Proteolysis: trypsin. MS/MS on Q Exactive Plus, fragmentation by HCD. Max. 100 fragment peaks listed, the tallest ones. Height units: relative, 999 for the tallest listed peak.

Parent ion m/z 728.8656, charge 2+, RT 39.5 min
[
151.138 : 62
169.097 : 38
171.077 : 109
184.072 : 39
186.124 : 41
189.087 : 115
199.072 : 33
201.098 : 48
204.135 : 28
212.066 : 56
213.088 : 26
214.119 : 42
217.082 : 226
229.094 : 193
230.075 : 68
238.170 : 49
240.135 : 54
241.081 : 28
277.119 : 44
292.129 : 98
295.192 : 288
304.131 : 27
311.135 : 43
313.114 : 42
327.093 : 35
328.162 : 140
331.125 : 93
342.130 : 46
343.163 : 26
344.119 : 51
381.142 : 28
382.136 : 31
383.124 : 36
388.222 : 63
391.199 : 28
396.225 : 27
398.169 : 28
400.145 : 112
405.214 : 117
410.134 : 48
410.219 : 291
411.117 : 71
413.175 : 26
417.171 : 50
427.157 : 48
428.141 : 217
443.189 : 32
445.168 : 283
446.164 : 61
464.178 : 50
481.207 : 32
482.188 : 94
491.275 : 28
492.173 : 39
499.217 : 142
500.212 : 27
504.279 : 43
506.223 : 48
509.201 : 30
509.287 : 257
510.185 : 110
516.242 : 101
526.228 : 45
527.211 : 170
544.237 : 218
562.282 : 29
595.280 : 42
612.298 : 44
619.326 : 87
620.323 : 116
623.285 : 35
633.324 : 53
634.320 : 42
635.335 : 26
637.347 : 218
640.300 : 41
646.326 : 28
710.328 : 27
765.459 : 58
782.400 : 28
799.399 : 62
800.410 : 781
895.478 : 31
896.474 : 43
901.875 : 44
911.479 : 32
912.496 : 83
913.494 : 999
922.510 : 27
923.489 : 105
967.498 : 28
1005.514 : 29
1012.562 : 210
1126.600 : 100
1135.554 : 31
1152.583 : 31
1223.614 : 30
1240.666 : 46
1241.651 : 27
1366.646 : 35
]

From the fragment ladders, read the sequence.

For the precursor at m/z 728.8656 in charge state 2+, the neutral mass is 1455.717 Da.

With water plus a proton (19.018) as the starting point, the y ladder from the C-terminus reads:
y1 151.138: +132.120 = K(+4.03)
y2 238.170: +87.032 = S
y3 295.192: +57.022 = G
y4 410.219: +115.027 = D
y5 509.287: +99.068 = V
y6 637.347: +128.060 = Q
y7 800.410: +163.063 = Y
y8 913.494: +113.084 = L/I
y9 1012.562: +99.068 = V
y10 1126.600: +114.038 = N
From the final y ion to the whole peptide (MH+): 330.12 = residues left unassigned

Reading from the N-terminal end, the b series starts at a proton (1.007):
b2 217.082: +216.075 = a gap that fits C + L/I, or D + T, or E + S (order open)
b3 331.125: +114.043 = N
b4 445.168: +114.043 = N
b5 544.237: +99.069 = V

What the steps support is [216.075 Da]NNVLYQVDGSK(+4); they leave the rest open. Read L as L or I.

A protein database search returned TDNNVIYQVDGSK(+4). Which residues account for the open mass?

- TD: calculated 216.075, observed 216.075
Calculated mass 1455.714 Da; observed 1455.717 Da.

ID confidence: high
Assignments:
y(1): 151.138
internal-NV-CO: 186.124
a(2): 189.087
b(2)-H2O: 199.072
internal-NN-CO: 201.098
internal-NV: 214.119
b(2): 217.082
internal-NN: 229.094
internal-DN: 230.075
y(2): 238.170
internal-YQ: 292.129
y(3): 295.192
b(3)-H2O: 313.114
internal-NNV: 328.162
b(3): 331.125
internal-QVD: 343.163
internal-DNN: 344.119
internal-YQV: 391.199
internal-IYQ: 405.214
y(4): 410.219
a(4): 417.171
b(4)-H2O: 427.157
b(4)-NH3: 428.141
internal-DNNV: 443.189
b(4): 445.168
y(5)-H2O: 491.275
internal-VIYQ: 504.279
internal-YQVD: 506.223
y(5): 509.287
a(5): 516.242
b(5)-H2O: 526.228
b(5)-NH3: 527.211
b(5): 544.237
y(6)-NH3: 620.323
y(6): 637.347
b(6)-NH3: 640.300
y(7)-H2O: 782.400
y(7): 800.410
y(8)-H2O: 895.478
y(8)-NH3: 896.474
y(8): 913.494
y(9): 1012.562
y(10): 1126.600
y(11)-NH3: 1223.614